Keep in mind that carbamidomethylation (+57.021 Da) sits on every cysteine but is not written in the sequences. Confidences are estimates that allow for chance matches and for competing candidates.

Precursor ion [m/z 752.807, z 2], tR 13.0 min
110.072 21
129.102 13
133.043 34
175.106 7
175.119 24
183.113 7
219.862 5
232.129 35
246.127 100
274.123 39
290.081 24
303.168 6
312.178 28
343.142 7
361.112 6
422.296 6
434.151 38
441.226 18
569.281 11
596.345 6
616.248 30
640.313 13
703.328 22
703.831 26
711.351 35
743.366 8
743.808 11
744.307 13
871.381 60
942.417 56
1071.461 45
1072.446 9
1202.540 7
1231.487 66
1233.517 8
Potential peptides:
1. CLCEACAAQEHR 99%
Mods: only the fixed ones
Molecular formula: C57H93N21O21S3
Theoretical neutral mass: 1503.6017 Da
Explained intensity: 79%
Protein: E3 ubiquitin-protein ligase TRIM47 (TRIM47, Q96LD4)
Peak assignments:
110.072 21 imm. H
129.102 13 n/a
133.043 34 a1
175.106 7 n/a
175.119 24 y1
183.113 7 n/a
219.862 5 n/a
232.129 35 n/a
246.127 100 a2
274.123 39 b2
290.081 24 internal CE
303.168 6 n/a
312.178 28 y2
343.142 7 n/a
361.112 6 n/a
422.296 6 n/a
434.151 38 b3
441.226 18 y3
569.281 11 y4
596.345 6 n/a
616.248 30 y10²⁺
640.313 13 y5
703.328 22 n/a
703.831 26 n/a
711.351 35 y6
743.366 8 n/a
743.808 11 precursor-H2O²⁺
744.307 13 precursor-H2O²⁺ 13C
871.381 60 y7
942.417 56 y8
1071.461 45 y9
1072.446 9 n/a
1202.540 7 n/a
1231.487 66 y10
1233.517 8 n/a

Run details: Sample species: Homo sapiens. Peptides were fragmented with HCD.